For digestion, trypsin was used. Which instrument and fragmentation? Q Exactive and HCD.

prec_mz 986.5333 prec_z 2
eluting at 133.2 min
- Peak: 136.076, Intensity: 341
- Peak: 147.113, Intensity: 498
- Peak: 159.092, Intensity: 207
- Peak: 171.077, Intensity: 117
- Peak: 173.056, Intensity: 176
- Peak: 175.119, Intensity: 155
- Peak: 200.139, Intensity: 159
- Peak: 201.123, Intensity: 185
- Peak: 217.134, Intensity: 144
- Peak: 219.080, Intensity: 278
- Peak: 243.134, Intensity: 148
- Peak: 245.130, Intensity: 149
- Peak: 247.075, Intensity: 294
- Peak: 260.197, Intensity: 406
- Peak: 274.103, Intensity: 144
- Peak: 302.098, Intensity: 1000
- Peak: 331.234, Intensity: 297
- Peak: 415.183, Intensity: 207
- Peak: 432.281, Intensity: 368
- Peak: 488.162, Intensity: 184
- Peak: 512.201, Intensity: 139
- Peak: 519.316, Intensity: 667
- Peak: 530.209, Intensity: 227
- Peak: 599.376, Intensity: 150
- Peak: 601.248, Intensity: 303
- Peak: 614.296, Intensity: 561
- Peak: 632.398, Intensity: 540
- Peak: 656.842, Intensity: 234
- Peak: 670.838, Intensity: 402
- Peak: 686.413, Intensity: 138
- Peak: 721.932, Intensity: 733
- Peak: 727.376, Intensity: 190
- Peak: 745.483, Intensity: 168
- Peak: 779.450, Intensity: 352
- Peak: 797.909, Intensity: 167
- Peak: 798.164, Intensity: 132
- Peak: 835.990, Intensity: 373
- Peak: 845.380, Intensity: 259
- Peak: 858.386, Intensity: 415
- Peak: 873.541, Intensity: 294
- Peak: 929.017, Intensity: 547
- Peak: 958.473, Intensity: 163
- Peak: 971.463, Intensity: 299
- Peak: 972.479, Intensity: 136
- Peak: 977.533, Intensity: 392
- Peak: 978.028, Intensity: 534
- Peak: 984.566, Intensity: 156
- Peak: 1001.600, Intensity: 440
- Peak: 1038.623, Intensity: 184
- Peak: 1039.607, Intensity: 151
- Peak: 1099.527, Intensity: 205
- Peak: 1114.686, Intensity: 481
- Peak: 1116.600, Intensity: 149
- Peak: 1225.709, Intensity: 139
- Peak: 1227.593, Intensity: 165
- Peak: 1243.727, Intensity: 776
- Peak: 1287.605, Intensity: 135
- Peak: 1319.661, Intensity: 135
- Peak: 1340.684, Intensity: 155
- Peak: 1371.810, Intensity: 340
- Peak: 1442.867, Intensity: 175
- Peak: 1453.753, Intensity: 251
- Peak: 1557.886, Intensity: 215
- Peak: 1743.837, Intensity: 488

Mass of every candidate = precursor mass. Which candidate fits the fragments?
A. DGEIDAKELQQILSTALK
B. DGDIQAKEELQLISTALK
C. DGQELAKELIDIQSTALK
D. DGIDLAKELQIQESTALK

A: DGEIDAKELQQILSTALK.

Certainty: 99%
Fragment annotation: 147.113: y1; 260.197: y2; 331.234: y3; 432.281: y4; 519.316: y5; 632.398: y6; 745.483: y7; 873.541: y8; 1001.600: y9; 1114.686: y10; 1243.727: y11; 1371.810: y12; 686.413: y12^2; 1442.867: y13; 721.932: y13^2; 1557.886: y14; 779.450: y14^2; 835.990: y15^2; 929.017: y17^2; 173.056: b2; 302.098: b3; 415.183: b4; 530.209: b5; 601.248: b6; 858.386: b8; 971.463: b9; 1099.527: b10; 1227.593: b11; 614.296: b11^2; 670.838: b12^2; 1453.753: b13; 727.376: b13^2; 984.566: y9-NH3; 1225.709: y11-H2O; 512.201: b5-H2O; 274.103: a3; 977.533: prec-H2O^2; 978.028: prec-NH3^2; 200.139: internal AK; 201.123: internal LS; 243.134: internal EI